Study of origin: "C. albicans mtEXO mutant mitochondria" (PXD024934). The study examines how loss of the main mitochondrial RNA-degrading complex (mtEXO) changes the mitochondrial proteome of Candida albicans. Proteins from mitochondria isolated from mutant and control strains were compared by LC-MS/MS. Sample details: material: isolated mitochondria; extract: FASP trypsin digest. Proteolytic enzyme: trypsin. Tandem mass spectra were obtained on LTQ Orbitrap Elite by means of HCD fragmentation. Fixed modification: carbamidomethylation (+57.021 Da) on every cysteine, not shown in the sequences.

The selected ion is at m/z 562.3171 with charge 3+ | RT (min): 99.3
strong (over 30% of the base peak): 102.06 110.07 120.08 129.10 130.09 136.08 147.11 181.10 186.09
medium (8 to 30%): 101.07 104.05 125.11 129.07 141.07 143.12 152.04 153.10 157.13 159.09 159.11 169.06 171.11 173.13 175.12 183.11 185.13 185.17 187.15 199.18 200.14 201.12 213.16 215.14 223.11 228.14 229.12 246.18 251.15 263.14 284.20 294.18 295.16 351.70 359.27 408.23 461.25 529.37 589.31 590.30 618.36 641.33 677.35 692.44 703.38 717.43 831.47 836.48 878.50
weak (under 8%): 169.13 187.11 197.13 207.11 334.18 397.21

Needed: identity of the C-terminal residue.
Lysine (K)

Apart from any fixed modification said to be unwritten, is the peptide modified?
Modifications to report: none.

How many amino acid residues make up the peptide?
Number of residues: 15.

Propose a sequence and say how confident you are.
  QVLHELEGSYGLLVK (very strong)

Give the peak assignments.
101.07 → a1
102.06 → imm E
110.07 → imm H
129.10 → y1-H2O
130.09 → y1-NH3
136.08 → imm Y
147.11 → y1
200.14 → a2
228.14 → b2
246.18 → y2
284.20 → internal-GLL
295.16 → b5-H2O++
334.18 → internal-YGL
351.70 → b6-H2O++
359.27 → y3
461.25 → b4-NH3
529.37 → y5
589.31 → b5-H2O
590.30 → b5-NH3
692.44 → y6
703.38 → b6-NH3
836.48 → y8

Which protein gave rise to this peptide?
Glutamine--fructose-6-phosphate aminotransferase [isomerizing] (GFA1, P53704), residues 180 to 194.

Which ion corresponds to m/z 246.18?
You are looking at y2 at m/z 246.18, which corresponds to the last 2 residues (VK), charge 1+.

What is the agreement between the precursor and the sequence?
Taking 562.3138 as the calculated m/z, the error equals +5.9 ppm.

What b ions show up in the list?
b2.